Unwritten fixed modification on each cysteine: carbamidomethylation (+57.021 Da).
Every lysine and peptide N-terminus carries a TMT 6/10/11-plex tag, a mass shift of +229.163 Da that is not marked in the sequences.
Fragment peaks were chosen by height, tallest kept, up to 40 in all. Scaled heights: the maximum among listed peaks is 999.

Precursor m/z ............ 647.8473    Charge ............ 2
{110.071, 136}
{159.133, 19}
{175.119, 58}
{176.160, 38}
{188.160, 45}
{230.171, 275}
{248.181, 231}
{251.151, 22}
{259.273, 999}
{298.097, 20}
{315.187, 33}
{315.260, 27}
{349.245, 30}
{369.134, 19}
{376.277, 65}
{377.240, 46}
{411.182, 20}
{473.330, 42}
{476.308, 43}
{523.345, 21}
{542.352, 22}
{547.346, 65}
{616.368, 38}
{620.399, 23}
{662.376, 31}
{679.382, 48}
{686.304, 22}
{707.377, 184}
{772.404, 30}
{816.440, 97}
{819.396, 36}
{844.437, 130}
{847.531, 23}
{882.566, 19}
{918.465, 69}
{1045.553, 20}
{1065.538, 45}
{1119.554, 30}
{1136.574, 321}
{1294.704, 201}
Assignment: FVACHLYR, almost certain, 99%
Modifications: only the fixed ones | Theoretical neutral mass: 1293.6855 Da | Error: -4.2 ppm | Matched intensity: 40% | Bonds covered: 6 of 7 | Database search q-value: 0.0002 | From protein: Putative oligopeptide transport ATP-binding protein YkfD (ykfD, C0SP98) | Position in protein: 313-320 | Taxon: Bacillus subtilis | Residues the ladder does not order: L6-Y7
Fragment matches:
mz,ion
110.071,immonium H
175.119,y1+
230.171,cleaved tag
349.245,a1+
369.134,ACH internal
377.240,b1+
411.182,CHL internal
476.308,b2+
547.346,b3+
679.382,a4+
707.377,b4+
816.440,a5+
819.396,y6+
844.437,b5+
918.465,y7+
1294.704,p+

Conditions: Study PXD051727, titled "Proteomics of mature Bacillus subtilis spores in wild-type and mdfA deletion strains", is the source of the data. organism=Bacillus subtilis PY79. Sample conditions: strain: PY79; material: mature spores; extract: high pH reversed-phase peptide fraction; fraction: 7. Cleaved with trypsin. The peptides were measured on Orbitrap Fusion.